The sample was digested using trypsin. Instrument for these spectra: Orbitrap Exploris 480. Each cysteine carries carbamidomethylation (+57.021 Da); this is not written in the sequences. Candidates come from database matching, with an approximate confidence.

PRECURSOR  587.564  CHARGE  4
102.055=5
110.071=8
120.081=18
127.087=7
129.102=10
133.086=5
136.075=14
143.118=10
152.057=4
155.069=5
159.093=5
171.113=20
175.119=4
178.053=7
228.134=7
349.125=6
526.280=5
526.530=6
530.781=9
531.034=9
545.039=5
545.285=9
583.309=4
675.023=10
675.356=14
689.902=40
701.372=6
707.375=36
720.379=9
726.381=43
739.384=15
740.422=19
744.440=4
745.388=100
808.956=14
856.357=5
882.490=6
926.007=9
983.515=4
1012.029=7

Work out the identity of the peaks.
110.071 is H immonium | 120.081 is F immonium | 143.118 is a2 | 159.093 is W immonium | 171.113 is b2 | 175.119 is y1 | 228.134 is b3 | 530.781 is y19^4 | 531.034 is y19^4 isotope | 545.039 is y20^4 | 545.285 is y20^4 isotope | 583.309 is precursor-NH3^4 | 675.023 is y18^3 | 675.356 is y18^3 isotope | 689.902 is y12^2 | 707.375 is y19^3 | 726.381 is y20^3 | 740.422 is y13^2 | 745.388 is y21^3 | 808.956 is y14^2 | 882.490 is y15^2 | 926.007 is y16^2 | 983.515 is y17^2 | 1012.029 is y18^2

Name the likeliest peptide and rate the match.
LGGPGDSFHTPPRSPLSWGLLR
Probability correct: 0.99